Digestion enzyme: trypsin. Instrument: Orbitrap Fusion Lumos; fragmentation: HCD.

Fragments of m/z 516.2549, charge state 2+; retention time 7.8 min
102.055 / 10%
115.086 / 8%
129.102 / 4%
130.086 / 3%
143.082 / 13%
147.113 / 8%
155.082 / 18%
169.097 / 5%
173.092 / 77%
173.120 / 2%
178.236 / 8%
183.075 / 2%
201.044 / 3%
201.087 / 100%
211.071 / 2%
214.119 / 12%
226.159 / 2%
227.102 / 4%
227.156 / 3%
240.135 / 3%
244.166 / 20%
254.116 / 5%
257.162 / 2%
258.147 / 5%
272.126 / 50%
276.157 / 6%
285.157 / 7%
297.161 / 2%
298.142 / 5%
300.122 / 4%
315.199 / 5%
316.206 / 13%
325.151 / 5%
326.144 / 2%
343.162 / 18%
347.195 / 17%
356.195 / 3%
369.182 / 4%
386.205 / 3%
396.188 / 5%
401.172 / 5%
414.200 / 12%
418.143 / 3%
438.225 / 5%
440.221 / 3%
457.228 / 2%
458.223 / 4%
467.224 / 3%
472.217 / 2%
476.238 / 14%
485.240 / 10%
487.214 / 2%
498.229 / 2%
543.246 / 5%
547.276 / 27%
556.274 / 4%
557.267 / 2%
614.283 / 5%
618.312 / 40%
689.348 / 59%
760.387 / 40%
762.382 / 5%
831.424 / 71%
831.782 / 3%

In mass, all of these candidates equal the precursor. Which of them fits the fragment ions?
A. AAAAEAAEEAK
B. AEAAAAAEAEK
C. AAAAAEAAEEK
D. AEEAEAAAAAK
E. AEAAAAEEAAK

(B)
b and y ion matches: 11 for A, 15 for B, 10 for C, 4 for D and 12 for E.

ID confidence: very strong, 99%
Peaks accounted for:
E immonium	102.055
int. AA-CO	115.086
y1-H2O	129.102
y1-NH3	130.086
int. AA	143.082
y1	147.113
a2	173.092
b2-H2O	183.075
b2	201.087
int. AAA	214.119
b3-H2O	254.116
y2-H2O	258.147
b3	272.126
y2	276.157
int. AAAA	285.157
b4-H2O	325.151
b4	343.162
y3	347.195
a5	386.205
b5-H2O	396.188
int. AEAE	401.172
b5	414.200
y4-H2O	458.223
b6-H2O	467.224
y4	476.238
b6	485.240
y5	547.276
b7	556.274
y6	618.312
y7	689.348
y8	760.387
y9	831.424